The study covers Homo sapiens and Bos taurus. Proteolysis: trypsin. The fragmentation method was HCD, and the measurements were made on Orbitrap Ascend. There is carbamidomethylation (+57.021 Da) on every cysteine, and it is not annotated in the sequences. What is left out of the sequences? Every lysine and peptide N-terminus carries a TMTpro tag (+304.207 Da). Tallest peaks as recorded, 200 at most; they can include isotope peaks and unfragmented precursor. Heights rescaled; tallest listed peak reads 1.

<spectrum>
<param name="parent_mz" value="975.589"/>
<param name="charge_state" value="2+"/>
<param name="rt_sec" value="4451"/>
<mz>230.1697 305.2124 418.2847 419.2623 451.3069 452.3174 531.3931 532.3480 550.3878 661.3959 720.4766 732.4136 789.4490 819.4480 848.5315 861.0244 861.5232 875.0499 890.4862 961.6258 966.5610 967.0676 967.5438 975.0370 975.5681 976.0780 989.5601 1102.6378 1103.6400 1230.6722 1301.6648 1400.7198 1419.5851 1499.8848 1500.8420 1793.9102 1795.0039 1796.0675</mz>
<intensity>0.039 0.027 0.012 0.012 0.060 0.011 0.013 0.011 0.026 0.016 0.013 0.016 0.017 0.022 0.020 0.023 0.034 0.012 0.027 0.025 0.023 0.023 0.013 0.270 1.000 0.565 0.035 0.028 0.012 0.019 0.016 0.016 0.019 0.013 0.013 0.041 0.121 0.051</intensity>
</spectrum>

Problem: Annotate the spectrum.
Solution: 989.5601 is b7, 1102.6378 is b8, 890.4862 is b6, 305.2124 is cleaved tag, 550.3878 is y2, 961.6258 is y6, 819.4480 is b5, 732.4136 is b4, 661.3959 is b3, 1499.8848 is b12, 1103.6400 is b8 iso1, 419.2623 is b1, 532.3480 is b2

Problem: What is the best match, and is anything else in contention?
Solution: NLEASAVIQGLVK 0.99

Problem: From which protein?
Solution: WD repeat-containing protein 75 (WDR75, Q8IWA0, Homo sapiens), residues 320 to 332; it is shared, with other genes numbering 1.

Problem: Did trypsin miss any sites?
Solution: There are none.

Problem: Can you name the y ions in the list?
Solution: y2 and y6.

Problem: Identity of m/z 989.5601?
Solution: Assignment for m/z 989.5601: b7, i.e. the first 7 residues (NLEASAV), charge 1+.